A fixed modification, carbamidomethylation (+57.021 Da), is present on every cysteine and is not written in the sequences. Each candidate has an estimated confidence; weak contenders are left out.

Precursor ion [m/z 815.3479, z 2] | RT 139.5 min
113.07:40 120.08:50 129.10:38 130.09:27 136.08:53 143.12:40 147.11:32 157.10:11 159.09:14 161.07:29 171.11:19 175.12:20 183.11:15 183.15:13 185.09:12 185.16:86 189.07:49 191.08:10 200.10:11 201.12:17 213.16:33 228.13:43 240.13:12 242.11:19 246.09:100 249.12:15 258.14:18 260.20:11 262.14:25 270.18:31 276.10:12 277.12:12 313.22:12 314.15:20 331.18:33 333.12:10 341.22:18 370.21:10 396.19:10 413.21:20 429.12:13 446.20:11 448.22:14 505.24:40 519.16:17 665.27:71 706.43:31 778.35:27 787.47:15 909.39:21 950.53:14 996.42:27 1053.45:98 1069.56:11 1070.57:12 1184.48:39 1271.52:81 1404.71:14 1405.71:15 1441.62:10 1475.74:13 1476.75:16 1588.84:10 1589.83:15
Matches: {"GMGLSMGSMICGWDK": "secure"}
Modified residues: only the fixed ones | Theoretical neutral mass: 1628.6819 Da | Error: -0.4 ppm | Share of listed intensity explained: 54% | Cleavages seen: 13 of 14 | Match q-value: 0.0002 | Protein: Proteasome subunit beta (PSMB8, A0A671XE71) | Location: 163-177 | Species: Sparus aurata | Measured neutral mass: 1628.681 Da | Order not fixed by the main ion series: G1-M2
Matched peaks:
246.09 b3+
1053.45 y9+
1271.52 y11+
665.27 y5+
189.07 b2+
505.24 y4+
143.12 internal-GL-CO
1184.48 y10+
129.10 y1-H2O+
147.11 y1+
161.07 a2+
778.35 y6+
996.42 y8+
130.09 y1-NH3+
262.14 y2+
909.39 y7+
171.11 internal-GL
258.14 internal-GLS
201.12 internal-LS
519.16 internal-CGWD
183.11 internal-LS-H2O
448.22 y3+
159.09 Imm-W
276.10 internal-SMG
240.13 internal-GLS-H2O
446.20 b5+
1441.62 y13+
Looks chimeric with: LVGAVNAQVLASTFSQESHQLIK, charge 3, m/z 814.11; its peaks: b2+ 213.16, y2+ 260.20, b3+ 270.18, b4+ 341.22, y9+ 1069.56, y12+ 1404.71, y13+ 1475.74, y14+ 1588.84

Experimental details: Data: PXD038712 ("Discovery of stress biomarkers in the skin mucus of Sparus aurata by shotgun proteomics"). Biological source: Sparus aurata. Conditions of this sample: material: skin mucus; treatment: hypoxia. Digestion was done with trypsin. Data acquired on Q Exactive.